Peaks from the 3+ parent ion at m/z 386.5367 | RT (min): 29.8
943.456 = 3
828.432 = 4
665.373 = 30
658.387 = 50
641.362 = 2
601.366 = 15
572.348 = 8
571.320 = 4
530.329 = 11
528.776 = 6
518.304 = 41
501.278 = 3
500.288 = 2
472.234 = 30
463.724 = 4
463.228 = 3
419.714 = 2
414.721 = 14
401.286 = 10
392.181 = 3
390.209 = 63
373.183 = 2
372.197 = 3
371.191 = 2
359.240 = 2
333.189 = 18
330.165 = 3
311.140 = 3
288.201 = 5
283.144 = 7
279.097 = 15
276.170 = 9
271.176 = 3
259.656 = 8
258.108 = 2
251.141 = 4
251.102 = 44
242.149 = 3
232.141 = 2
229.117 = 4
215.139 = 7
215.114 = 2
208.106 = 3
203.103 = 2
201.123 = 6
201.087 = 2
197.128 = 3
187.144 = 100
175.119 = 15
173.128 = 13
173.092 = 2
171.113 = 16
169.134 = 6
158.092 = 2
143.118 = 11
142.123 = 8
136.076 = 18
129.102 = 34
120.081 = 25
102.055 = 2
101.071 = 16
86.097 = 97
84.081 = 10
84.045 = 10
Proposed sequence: TIDYFKGTGR, 0.99
PTMs: none
Calculated monoisotopic mass: 1156.5877 Da
Explained intensity: 72%
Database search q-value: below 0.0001
Precursor neutral mass: 1156.588 Da
Stretches of unproven order: none
Peaks accounted for: immonium K-17 (84.08), immonium L/I (86.10), immonium F (120.08), immonium Y (136.08), y1-17 (158.09), y1 (175.12), a2 (187.14), b2-18 (197.13), int(ID-28) (201.12), y2-17 (215.11), b2 (215.14), int(ID) (229.12), y2 (232.14), int(DY-28) (251.10), y5-17^2 (251.14), y5^2 (259.66), int(FK) (276.17), int(DY) (279.10), int(YF-28) (283.14), int(YF) (311.14), b3 (330.17), y3 (333.19), y4-18 (372.20), y4-17 (373.18), y4 (390.21), int(IDY) (392.18), y7^2 (414.72), y8-18^2 (463.23), y8-17^2 (463.72), y8^2 (472.23), y5-18 (500.29), y5-17 (501.28), y5 (518.30), y9^2 (528.78), y6 (665.37), y7 (828.43), y8 (943.46)

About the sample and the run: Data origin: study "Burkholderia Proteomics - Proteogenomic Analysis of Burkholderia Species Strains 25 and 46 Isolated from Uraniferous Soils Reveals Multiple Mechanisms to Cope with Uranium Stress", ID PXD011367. Source organism: Burkholderia sp. H5.7(2011). Sample conditions: strain: SRS-46; genome: SAMN08567954; material: cells; treatment: untreated (no uranium); dose: 0 µM uranium; time: 1 day; medium: 4 M medium with 0.04% yeast extract. Peptides were produced with trypsin as the protease. The peptides were measured on Q Exactive.